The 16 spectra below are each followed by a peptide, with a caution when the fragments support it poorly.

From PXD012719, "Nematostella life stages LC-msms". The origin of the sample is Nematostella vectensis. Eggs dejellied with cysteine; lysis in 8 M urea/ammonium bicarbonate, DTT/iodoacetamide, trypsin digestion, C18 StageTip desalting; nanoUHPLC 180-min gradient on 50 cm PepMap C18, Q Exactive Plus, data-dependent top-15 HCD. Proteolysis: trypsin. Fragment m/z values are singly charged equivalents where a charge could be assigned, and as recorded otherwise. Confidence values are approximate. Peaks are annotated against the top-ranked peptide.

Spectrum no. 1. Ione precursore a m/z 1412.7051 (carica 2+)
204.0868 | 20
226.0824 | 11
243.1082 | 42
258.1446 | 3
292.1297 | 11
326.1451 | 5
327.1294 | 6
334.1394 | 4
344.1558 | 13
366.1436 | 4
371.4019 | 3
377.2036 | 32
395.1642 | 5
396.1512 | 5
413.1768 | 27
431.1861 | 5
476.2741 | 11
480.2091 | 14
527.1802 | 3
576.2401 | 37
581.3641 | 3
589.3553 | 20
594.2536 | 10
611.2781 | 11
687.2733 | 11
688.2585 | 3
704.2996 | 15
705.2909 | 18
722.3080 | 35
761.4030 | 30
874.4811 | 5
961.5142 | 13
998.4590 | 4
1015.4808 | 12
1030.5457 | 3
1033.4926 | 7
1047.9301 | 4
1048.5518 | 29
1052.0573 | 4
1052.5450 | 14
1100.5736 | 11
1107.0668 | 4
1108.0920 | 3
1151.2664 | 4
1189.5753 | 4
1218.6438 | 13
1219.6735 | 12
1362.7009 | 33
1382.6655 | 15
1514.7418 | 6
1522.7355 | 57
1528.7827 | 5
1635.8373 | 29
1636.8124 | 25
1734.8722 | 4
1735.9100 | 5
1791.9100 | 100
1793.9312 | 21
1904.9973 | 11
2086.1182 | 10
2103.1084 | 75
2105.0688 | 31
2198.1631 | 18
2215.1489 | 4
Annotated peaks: 377.20 = y3 +TEK, 476.27 = y4 +V, 589.36 = y5 +L, 761.40 = y7 +GD, 874.48 = y8 +L, 961.51 = y9 +S, 1048.55 = y10 +S, 1218.64 = y12 +GL, 1362.70 = y14 +GS, 1522.74 = y15 +C[+57.0215], 1635.84 = y16 +I, 1734.87 = y17 +V, 1791.91 = y18 +G, 1905.00 = y19 +I, 2103.11 = y21 +PT, 1052.06 = y21++, 243.11 = b2 +NQ, 344.16 = b3 +T, 431.19 = b4 +S, 594.25 = b5 +Y, 722.31 = b6 +Q, 1033.49 = b9 +PTI, 1189.58 = b11 +GV, 258.14 = y2-H2O, 1030.55 = y10-H2O, 1107.07 = y22-H2O++, 226.08 = b2-NH3, 326.15 = b3-H2O, 327.13 = b3-NH3, 413.18 = b4-H2O, 576.24 = b5-H2O, 704.30 = b6-H2O, 705.29 = b6-NH3, 1015.48 = b9-H2O, 292.13 = internal YQ, 480.21 = internal QTSY, 581.36 = internal PTIGVI
Ranked matches:
- NQTSYQPTIGVIC[+57.0215]GSGLSSLGDLVTEK: 99%
Elemental formula: C120H198N32O44S | Mass error: -0.1 ppm | Organism: Nematostella vectensis | Precursor neutral mass: 2823.396 Da

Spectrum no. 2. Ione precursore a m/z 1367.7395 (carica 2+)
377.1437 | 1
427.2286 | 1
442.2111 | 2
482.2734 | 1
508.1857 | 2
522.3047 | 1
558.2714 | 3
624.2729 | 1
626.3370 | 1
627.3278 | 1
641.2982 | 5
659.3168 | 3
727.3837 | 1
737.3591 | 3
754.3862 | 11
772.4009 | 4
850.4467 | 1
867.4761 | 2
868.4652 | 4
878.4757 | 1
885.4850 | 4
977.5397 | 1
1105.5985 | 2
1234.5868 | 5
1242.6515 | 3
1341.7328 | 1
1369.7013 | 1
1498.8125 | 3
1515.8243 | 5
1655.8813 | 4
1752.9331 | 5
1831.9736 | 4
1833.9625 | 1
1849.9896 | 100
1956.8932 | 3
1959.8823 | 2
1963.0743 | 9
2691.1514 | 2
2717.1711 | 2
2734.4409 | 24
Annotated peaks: 522.30 = y4, 878.48 = y7 +NLE, 977.54 = y8 +V, 1105.60 = y9 +Q, 1242.65 = y10 +H, 1341.73 = y11 +V, 1655.88 = y15, 1752.93 = y16 +P, 1849.99 = y17 +P, 1963.07 = y18 +I, 427.23 = b4, 558.27 = b5 +M, 659.32 = b6 +T, 772.40 = b7 +I, 885.49 = b8 +I, 1831.97 = y17-H2O, 754.39 = b7-H2O, 867.48 = b8-H2O, 868.47 = b8-NH3
Ranked matches:
- ALQNMTIIPPGSGIVHQVNLEYLAR: 99%
Elemental formula: C122H200N34O35S | Mass error: +0.3 ppm | Organism: Nematostella vectensis | Precursor neutral mass: 2733.464 Da

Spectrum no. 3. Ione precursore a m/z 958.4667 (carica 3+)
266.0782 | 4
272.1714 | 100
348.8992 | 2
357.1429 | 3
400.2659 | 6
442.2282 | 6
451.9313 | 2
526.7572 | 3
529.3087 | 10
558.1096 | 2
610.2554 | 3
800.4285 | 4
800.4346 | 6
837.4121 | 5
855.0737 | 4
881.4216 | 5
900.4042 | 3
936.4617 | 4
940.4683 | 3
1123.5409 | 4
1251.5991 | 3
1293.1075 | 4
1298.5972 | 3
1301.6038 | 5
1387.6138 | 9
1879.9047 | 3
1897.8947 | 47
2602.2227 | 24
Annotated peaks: 272.17 = y2 +PR, 881.42 = y7, 1123.54 = y9 +EL, 1298.60 = b11, 1879.90 = b16, 2602.22 = b22, 1301.60 = b22++, 1293.11 = b22-NH3++
Ranked matches:
- TPIHLQDYENSPQNIELHTQQDPR: 60%
Precursor neutral mass: 2872.378 Da

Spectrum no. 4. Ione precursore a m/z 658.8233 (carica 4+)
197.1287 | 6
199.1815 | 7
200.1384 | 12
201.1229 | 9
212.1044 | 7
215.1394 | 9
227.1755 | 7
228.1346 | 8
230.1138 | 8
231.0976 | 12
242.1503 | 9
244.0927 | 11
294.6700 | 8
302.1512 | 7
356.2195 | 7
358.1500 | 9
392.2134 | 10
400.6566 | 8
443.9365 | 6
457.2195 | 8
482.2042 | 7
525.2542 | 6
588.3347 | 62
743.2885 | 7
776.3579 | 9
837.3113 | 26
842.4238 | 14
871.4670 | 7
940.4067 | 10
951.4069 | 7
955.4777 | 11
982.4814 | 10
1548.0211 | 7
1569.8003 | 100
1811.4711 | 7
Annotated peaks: 392.21 = y4, 588.33 = y6 +PV, 294.67 = y6++, 871.47 = y8 +PW, 1569.80 = y14, 837.31 = b7, 197.13 = internal PV, 199.18 = internal LL-CO, 215.14 = internal TL, 227.18 = internal LL, 242.15 = internal LQ
Ranked matches:
- C[+57.0215]DMTLTDLLGELQRDPWPVSTGK: 60%
Precursor neutral mass: 2631.264 Da

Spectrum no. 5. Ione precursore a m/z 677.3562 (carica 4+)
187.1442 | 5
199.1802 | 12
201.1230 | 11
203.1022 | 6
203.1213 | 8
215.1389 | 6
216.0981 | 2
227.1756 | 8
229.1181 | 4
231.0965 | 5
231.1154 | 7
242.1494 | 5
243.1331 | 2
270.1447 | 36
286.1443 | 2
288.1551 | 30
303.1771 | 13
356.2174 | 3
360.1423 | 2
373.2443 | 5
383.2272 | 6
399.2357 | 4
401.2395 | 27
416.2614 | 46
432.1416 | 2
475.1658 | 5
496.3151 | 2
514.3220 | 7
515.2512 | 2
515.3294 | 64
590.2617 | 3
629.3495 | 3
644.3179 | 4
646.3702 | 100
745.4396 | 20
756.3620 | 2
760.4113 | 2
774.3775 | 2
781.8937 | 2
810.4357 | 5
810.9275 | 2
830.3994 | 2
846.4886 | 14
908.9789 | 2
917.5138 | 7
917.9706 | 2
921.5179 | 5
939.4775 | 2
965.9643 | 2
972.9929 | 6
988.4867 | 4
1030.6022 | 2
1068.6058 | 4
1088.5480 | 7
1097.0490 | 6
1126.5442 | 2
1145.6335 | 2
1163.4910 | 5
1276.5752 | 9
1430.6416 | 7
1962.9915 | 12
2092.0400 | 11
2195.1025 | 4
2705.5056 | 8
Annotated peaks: 303.18 = y2 +QR, 416.26 = y3 +L, 515.33 = y4 +V, 646.37 = y5 +M, 745.44 = y6 +V, 846.49 = y7 +T, 1030.60 = y9 +LA, 1145.63 = y10 +D, 810.44 = y14++, 1962.99 = y17 +EDV, 2092.04 = y18 +E, 1097.05 = y19++ +T, 288.16 = b3 +SSL, 401.24 = b4 +L, 514.32 = b5 +I, 988.49 = b9, 399.24 = y3-NH3, 629.35 = y5-NH3, 270.14 = b3-H2O, 383.23 = b4-H2O, 496.32 = b5-H2O, 830.40 = b15-NH3++, 373.24 = a4, 187.14 = internal IT-CO, 199.18 = internal LL-CO, 201.12 = internal SL, 203.10 = internal TE-CO, 203.12 = internal VM-CO, 215.14 = internal IT, 216.10 = internal TN, 227.18 = internal LL, 229.12 = internal DL, 231.10 = internal TE, 231.12 = internal VM, 242.15 = internal LQ, 360.14 = internal TEE, 475.17 = internal TEED
Ranked matches:
- SSLLITEEDVTNMKDLATVMVLQR: 99%
Elemental formula: C115H200N30O40S2 | Mass error: -0.8 ppm | Organism: Nematostella vectensis | Precursor neutral mass: 2705.396 Da

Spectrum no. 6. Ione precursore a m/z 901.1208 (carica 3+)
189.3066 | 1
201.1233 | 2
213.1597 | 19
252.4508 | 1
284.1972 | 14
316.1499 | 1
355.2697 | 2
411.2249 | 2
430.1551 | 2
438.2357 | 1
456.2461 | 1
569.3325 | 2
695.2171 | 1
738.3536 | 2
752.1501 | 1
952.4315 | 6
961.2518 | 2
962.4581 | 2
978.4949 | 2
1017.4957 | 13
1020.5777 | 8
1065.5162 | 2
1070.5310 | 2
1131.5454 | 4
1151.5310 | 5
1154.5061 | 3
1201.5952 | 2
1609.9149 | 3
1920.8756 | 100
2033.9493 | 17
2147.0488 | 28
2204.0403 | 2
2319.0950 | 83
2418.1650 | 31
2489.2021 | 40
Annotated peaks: 1154.51 = y9, 1920.88 = y16, 2033.95 = y17 +L, 2147.05 = y18 +L, 1131.55 = y19++ +D, 2319.10 = y20 +G, 2418.17 = y21 +V, 2489.20 = y22 +A, 213.16 = b2 +VL, 284.20 = b3 +A, 952.43 = y16-NH3++, 1065.52 = y18-NH3++, 1151.53 = y20-NH3++
Ranked matches:
- VLAVGDLLPNGNREVFC[+57.0215]EMNGQLR: 90%
Elemental formula: C115H189N35O36S2 | Mass error: -2.6 ppm | Organism: Nematostella vectensis | Precursor neutral mass: 2700.341 Da

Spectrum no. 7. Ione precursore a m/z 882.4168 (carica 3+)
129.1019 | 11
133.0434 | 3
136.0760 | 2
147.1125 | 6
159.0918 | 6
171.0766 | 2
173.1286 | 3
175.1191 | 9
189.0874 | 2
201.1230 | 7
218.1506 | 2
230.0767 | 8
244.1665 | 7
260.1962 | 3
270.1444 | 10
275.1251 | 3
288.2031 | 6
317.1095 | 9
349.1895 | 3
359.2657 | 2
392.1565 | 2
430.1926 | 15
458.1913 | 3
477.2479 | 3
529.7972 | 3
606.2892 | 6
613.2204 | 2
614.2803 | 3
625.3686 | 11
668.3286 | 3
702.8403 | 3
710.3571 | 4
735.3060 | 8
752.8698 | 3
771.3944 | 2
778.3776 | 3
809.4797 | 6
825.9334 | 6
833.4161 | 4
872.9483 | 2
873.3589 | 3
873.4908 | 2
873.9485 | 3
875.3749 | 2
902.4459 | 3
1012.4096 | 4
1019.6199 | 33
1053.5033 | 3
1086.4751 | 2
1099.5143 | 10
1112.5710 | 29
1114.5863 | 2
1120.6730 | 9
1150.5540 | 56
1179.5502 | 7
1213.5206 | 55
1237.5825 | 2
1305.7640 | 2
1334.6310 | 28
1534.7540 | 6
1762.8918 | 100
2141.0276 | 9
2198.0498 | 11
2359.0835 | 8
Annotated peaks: 175.12 = y1 +R, 288.20 = y2 +L, 771.39 = y7, 902.45 = y8 +M, 1112.57 = y10 +PL, 2141.03 = y19, 2198.05 = y20 +G, 1099.51 = y20++, 1179.55 = y21++ +C[+57.0215], 189.09 = b2 +ST, 171.08 = b2-H2O, 270.14 = b3-H2O, 133.04 = immonium C(cam)
Ranked matches:
- STVC[+57.0215]GPESFTSDHKPLMGEAPELR: 90%
Elemental formula: C112H177N31O39S2 | Mass error: +0.9 ppm | Organism: Nematostella vectensis | Precursor neutral mass: 2644.229 Da

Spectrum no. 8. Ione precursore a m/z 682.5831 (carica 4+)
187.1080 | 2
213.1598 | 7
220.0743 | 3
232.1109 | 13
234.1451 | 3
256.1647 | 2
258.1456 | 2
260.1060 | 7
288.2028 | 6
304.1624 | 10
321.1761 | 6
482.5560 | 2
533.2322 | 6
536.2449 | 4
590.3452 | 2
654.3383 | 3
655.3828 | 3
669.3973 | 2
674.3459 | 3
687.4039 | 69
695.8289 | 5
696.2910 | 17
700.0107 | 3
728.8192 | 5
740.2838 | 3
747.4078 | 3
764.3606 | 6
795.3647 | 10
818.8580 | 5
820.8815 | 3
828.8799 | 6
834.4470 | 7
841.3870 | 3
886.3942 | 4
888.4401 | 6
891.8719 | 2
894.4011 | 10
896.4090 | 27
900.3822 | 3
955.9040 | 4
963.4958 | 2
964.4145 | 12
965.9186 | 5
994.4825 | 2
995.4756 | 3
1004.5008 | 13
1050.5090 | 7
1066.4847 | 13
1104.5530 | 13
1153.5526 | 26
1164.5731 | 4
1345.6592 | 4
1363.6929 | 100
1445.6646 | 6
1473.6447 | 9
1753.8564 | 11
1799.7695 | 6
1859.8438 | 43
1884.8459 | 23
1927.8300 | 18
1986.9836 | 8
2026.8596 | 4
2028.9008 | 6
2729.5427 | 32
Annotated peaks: 234.15 = y2 +SK, 321.18 = y3 +S, 590.35 = y6 +GIV, 687.40 = y7 +P, 1473.64 = b12, 818.86 = b13++ +Y, 1799.77 = b14 +Y, 900.38 = b14++, 1927.83 = b15 +Q, 964.41 = b15++, 669.40 = y7-H2O, 728.82 = b12-NH3++, 891.87 = b14-NH3++, 955.90 = b15-NH3++, 220.07 = a2
Ranked matches:
- C[+57.0215]SLNLHMQHSQHYYQIPGIVSSK: 90%
Elemental formula: C119H183N35O35S2 | Mass error: -0.9 ppm | Organism: Nematostella vectensis | Precursor neutral mass: 2726.303 Da

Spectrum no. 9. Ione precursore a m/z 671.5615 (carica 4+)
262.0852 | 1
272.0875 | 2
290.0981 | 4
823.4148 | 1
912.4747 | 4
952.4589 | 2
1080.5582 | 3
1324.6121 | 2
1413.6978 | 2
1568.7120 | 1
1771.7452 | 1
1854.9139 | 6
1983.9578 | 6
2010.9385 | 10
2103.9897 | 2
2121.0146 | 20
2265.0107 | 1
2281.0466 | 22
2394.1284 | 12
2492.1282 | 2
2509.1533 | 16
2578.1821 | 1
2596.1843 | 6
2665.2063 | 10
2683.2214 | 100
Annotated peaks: 912.47 = y7, 1413.70 = y11, 1854.91 = y16, 1983.96 = y17 +E, 2121.01 = y18 +H, 2281.05 = y19 +C[+57.0215], 2394.13 = y20 +L, 2596.18 = y22 +SD, 290.10 = b3 +SSD, 1771.75 = b16, 1568.71 = y13-NH3, 2103.99 = y18-NH3, 2578.18 = y22-H2O, 272.09 = b3-H2O, 2683.22 = parent
Ranked matches:
- SSDLC[+57.0215]HEGIVGDRSEENRQPQNR: 90%
Elemental formula: C105H171N39O42S | Mass error: +0.2 ppm | Organism: Nematostella vectensis | Precursor neutral mass: 2682.217 Da

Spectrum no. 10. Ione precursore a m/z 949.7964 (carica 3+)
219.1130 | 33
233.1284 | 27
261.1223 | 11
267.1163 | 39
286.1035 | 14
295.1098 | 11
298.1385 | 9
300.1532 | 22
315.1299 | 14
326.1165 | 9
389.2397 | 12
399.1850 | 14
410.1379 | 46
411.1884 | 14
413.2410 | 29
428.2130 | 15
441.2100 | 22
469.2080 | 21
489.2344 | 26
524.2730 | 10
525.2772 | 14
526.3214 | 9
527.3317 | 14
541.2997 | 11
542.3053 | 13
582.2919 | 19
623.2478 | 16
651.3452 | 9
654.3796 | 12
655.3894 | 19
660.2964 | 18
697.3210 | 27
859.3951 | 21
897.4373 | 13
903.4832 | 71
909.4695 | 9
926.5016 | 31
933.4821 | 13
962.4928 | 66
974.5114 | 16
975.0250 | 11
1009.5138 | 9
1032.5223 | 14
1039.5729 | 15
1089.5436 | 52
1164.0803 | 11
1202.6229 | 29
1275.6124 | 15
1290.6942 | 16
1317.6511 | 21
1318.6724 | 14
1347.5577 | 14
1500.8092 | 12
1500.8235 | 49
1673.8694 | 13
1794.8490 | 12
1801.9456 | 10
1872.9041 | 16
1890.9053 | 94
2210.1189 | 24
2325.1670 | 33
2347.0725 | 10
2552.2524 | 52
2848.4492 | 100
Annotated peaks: 389.24 = y3 +LEK, 926.50 = y7, 1039.57 = y8 +I, 1290.69 = y11 +GGH, 1500.82 = y13 +PI, 974.51 = y17++, 2210.12 = y19 +FD, 2325.17 = y20 +D, 295.11 = b2 +YM, 410.14 = b3 +D, 1347.56 = b11, 909.47 = y7-NH3, 267.12 = a2
Ranked matches:
- YMDIDFDFKGDPIGGHIFNYLLEK: 90%
Elemental formula: C134H191N29O38S | Mass error: +1.7 ppm | Organism: Nematostella vectensis | Precursor neutral mass: 2846.367 Da

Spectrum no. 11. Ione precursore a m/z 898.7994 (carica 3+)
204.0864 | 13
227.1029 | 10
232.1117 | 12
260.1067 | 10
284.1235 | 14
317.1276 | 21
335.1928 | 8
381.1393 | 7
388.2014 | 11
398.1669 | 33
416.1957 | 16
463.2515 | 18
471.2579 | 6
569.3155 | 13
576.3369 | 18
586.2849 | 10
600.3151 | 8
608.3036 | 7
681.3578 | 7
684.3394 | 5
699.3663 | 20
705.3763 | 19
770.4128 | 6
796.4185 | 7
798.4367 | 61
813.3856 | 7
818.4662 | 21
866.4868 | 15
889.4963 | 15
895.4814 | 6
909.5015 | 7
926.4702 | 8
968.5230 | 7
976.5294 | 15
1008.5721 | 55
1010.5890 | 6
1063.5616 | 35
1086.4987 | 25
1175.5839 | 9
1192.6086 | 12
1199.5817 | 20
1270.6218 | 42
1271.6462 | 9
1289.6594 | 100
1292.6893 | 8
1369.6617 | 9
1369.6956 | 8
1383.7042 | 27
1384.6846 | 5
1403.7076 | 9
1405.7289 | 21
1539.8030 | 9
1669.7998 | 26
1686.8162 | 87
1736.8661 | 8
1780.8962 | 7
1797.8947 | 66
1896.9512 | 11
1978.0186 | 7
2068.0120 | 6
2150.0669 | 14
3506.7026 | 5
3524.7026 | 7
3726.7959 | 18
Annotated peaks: 335.19 = y3 +TSK, 463.25 = y5 +GA, 576.34 = y6 +L, 705.38 = y7 +E, 818.47 = y8 +L, 889.50 = y9 +A, 976.53 = y10 +S, 1063.56 = y11 +S, 1192.61 = y12 +E, 1289.66 = y13 +P, 1403.71 = y14 +N, 1686.82 = y17 +PGE, 1896.95 = y19 +PL, 586.28 = b6, 699.37 = b7 +L, 798.44 = b8 +V, 895.48 = b9 +P, 1008.57 = b10 +L, 1405.73 = b14, 1175.58 = y12-NH3, 1271.65 = y13-H2O, 1669.80 = y17-NH3, 1978.02 = y20-H2O, 681.36 = b7-H2O, 227.10 = internal PE, 284.12 = internal PGE, 398.17 = internal PGEN, 608.30 = internal PLPGEN
Ranked matches:
- AAEEGKLVPLPGENPESSALELGATSK: 99%
Elemental formula: C116H192N30O43 | Mass error: +0.2 ppm | Organism: Nematostella vectensis | Precursor neutral mass: 2693.376 Da

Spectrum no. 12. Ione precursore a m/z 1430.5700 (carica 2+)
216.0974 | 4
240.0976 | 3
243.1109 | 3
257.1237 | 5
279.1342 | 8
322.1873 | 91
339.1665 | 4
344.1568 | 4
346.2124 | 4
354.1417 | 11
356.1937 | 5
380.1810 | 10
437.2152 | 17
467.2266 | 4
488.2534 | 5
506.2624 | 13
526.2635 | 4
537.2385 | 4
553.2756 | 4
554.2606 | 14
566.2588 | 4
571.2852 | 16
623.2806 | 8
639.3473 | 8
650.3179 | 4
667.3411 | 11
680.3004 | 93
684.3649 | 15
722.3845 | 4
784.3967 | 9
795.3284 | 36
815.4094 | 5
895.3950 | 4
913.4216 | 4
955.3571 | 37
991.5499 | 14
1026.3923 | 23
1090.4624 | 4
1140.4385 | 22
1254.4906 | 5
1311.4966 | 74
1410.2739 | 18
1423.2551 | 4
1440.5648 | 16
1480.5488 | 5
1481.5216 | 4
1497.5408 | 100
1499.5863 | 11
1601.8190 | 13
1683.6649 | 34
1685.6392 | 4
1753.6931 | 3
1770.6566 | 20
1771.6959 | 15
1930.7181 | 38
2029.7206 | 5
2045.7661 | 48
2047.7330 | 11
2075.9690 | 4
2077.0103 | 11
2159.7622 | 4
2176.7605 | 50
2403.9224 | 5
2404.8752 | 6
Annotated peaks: 322.19 = y2 +FR, 437.22 = y3 +D, 566.26 = y4 +E, 623.28 = y5 +G, 680.30 = y6 +G, 795.33 = y7 +D, 955.36 = y8 +C[+57.0215], 1026.39 = y9 +A, 1140.44 = y10 +N, 1254.49 = y11 +N, 1311.50 = y12 +G, 1440.56 = y13 +E, 1497.54 = y14 +G, 1683.66 = y15 +W, 1770.66 = y16 +S, 1930.72 = y17 +C[+57.0215], 2045.77 = y18 +D, 2176.76 = y19 +M, 2403.92 = y21 +NL, 571.29 = b5, 684.36 = b6 +L, 815.41 = b7 +M, 1090.46 = b9 +DC[+57.0215], 1480.55 = y14-NH3, 2159.76 = y19-NH3, 553.28 = b5-H2O, 554.26 = b5-NH3, 667.34 = b6-NH3, 913.42 = b8-NH3, 216.10 = internal SQ, 243.11 = internal QN, 257.12 = internal QQ, 344.16 = internal SQQ, 356.19 = internal QNL
Ranked matches:
- LSQQNLMDC[+57.0215]SWGEGNNAC[+57.0215]DGGEDFR: 99%
Elemental formula: C114H170N36O45S3 | Mass error: -1.0 ppm | Organism: Nematostella vectensis | Precursor neutral mass: 2859.125 Da

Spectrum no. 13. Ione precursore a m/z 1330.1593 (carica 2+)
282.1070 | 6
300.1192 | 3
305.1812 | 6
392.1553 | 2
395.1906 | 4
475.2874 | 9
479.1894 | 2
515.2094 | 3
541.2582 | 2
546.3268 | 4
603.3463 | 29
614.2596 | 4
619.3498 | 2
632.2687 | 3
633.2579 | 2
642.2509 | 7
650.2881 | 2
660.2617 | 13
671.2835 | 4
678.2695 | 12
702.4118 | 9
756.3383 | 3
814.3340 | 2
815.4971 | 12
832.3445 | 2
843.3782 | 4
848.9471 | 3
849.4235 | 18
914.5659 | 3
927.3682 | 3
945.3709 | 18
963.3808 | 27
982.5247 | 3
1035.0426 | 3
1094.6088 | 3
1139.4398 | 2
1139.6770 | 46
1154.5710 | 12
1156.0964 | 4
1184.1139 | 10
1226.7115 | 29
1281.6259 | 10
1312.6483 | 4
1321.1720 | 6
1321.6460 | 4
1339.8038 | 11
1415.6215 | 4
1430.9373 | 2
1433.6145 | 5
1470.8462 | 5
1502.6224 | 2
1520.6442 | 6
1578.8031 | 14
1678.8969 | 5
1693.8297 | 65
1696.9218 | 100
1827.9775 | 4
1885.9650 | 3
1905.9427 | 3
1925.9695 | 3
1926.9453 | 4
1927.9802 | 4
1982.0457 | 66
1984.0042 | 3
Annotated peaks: 305.18 = y3 +GTK, 475.29 = y5 +GL, 546.33 = y6 +A, 603.35 = y7 +G, 702.41 = y8 +V, 815.50 = y9 +L, 914.57 = y10 +V, 1139.68 = y13 +PGA, 1226.71 = y14 +S, 1339.80 = y15 +L, 1470.85 = y16 +M, 1696.92 = y18 +PE, 1827.98 = y19 +M, 1982.05 = y21 +PG, 1035.04 = y22++ +S, 1184.11 = y26++, 678.27 = b7, 832.34 = b9 +PG, 963.38 = b10 +M, 1433.61 = b14, 1520.64 = b15 +S, 1678.90 = y18-H2O, 982.52 = y21-H2O++, 660.26 = b7-H2O, 814.33 = b9-H2O, 945.37 = b10-H2O, 1415.62 = b14-H2O, 1502.62 = b15-H2O, 1321.17 = parent-H2O++, 1321.65 = parent-NH3++
Ranked matches:
- YEGPSGSPGMPEMLSPGAVLVGAGLGTK: 99%
Elemental formula: C116H187N29O38S2 | Mass error: +0.3 ppm | Organism: Nematostella vectensis | Precursor neutral mass: 2658.304 Da

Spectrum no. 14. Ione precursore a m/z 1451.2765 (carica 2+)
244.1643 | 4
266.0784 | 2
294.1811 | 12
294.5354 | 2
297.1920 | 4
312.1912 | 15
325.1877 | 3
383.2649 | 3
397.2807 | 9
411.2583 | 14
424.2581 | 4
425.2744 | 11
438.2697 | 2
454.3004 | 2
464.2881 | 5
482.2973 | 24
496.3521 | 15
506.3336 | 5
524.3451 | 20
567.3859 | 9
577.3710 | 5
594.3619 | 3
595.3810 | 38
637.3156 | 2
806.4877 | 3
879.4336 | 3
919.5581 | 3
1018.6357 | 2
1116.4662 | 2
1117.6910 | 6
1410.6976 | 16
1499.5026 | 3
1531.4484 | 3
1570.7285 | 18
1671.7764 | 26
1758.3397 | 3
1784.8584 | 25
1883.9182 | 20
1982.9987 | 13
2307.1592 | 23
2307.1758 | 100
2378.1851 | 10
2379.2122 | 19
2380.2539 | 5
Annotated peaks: 244.16 = y2 +PK, 637.32 = y5 +EYT, 879.43 = y7 +LE, 1410.70 = y11, 1570.73 = y12 +C[+57.0215], 1671.78 = y13 +T, 1784.86 = y14 +L, 1883.92 = y15 +V, 1983.00 = y16 +V, 2307.18 = y20, 2378.19 = y21 +A, 312.19 = b3 +LPT, 425.27 = b4 +L, 524.35 = b5 +V, 595.38 = b6 +A, 806.49 = b9 +PGG, 919.56 = b10 +I, 1018.64 = b11 +V, 1117.69 = b12 +V, 294.18 = b3-H2O, 506.33 = b5-H2O, 577.37 = b6-H2O, 397.28 = a4, 496.35 = a5, 567.39 = a6, 325.19 = internal VAPG, 411.26 = internal PTLV, 424.26 = internal PGGIV, 482.30 = internal PTLVA
Ranked matches:
- LPTLVAPGGIVVLTC[+57.0215]PFTWLEEYTPK: 99%
Elemental formula: C138H213N29O37S | Mass error: -0.5 ppm | Organism: Nematostella vectensis | Precursor neutral mass: 2900.538 Da

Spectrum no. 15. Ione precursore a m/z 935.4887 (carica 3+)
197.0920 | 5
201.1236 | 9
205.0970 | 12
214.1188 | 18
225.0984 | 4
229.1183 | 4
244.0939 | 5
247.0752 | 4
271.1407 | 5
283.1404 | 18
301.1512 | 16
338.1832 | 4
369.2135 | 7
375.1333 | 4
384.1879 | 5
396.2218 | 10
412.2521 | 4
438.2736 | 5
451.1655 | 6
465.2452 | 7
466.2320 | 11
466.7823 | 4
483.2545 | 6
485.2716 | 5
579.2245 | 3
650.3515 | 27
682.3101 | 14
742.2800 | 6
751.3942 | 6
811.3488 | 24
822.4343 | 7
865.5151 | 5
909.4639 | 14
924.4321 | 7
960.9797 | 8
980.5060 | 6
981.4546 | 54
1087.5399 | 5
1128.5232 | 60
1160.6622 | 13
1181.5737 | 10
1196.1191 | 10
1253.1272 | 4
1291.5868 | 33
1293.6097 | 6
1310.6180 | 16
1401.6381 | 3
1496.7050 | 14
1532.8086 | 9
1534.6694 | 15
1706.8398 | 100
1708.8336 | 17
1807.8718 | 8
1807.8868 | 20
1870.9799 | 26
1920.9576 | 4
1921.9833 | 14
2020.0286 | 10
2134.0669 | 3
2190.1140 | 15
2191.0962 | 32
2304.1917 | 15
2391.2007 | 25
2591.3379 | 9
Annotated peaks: 438.27 = y3 +YKK, 650.35 = y5 +PD, 751.39 = y6 +T, 822.43 = y7 +A, 909.46 = y8 +S, 980.51 = y9 +A, 1181.57 = y11 +SN, 1310.62 = y12 +E, 1496.71 = y13 +W, 1706.84 = y15 +PL, 1807.89 = y16 +T, 1920.96 = y17 +L, 960.98 = y17++, 2020.03 = y18 +V, 2134.07 = y19 +N, 2191.10 = y20 +G, 2304.19 = y21 +I, 2391.20 = y22 +S, 1196.12 = y22++, 2591.34 = y24 +SL, 214.12 = b2 +VN, 301.15 = b3 +S, 1293.61 = y12-NH3, 1087.54 = y20-NH3++, 197.09 = b2-NH3, 283.14 = b3-H2O, 396.22 = b4-H2O, 483.25 = b5-H2O, 201.12 = internal SL, 271.14 = internal GNV
Ranked matches:
- VNSLSIGNVLTPLWESNASATPDYKK: 99%
Elemental formula: C125H198N32O41 | Mass error: +1.8 ppm | Organism: Nematostella vectensis | Precursor neutral mass: 2803.444 Da

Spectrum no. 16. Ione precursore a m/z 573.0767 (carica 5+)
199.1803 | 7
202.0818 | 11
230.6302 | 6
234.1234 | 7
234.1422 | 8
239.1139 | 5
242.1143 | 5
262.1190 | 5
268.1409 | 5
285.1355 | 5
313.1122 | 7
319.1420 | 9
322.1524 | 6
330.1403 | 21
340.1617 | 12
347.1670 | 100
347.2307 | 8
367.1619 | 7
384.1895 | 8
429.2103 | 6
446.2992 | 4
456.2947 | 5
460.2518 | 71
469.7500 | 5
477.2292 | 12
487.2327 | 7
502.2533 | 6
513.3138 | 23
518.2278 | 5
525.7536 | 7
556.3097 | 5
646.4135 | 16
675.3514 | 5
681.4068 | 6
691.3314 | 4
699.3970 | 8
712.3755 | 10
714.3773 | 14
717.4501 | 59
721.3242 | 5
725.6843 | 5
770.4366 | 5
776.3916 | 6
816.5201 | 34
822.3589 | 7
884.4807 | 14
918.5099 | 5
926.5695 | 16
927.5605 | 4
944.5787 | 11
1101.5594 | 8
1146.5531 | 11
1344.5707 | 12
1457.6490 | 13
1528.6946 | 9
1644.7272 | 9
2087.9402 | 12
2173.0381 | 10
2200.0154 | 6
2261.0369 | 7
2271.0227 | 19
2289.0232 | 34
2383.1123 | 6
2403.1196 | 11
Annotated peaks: 347.17 = y3 +GDR, 460.25 = y4 +L, 230.63 = y4++, 691.33 = y18+++, 2173.04 = y19 +T, 340.16 = b3 +TTH, 487.23 = b4 +F, 1344.57 = b11, 1457.65 = b12 +L, 1528.69 = b13 +A, 822.36 = b14++ +D, 2289.02 = b20, 330.14 = y3-NH3, 556.31 = y5-NH3, 322.15 = b3-H2O, 2271.02 = b20-H2O, 2261.04 = a20, 239.11 = internal TH, 242.11 = internal PGS, 285.14 = internal HF, 518.23 = internal PGSFE
Ranked matches:
- TTHFTTTC[+57.0215]QHELADKPGSFELLGDR: 90%
Elemental formula: C123H189N35O42S | Mass error: +0.7 ppm | Organism: Nematostella vectensis | Precursor neutral mass: 2860.347 Da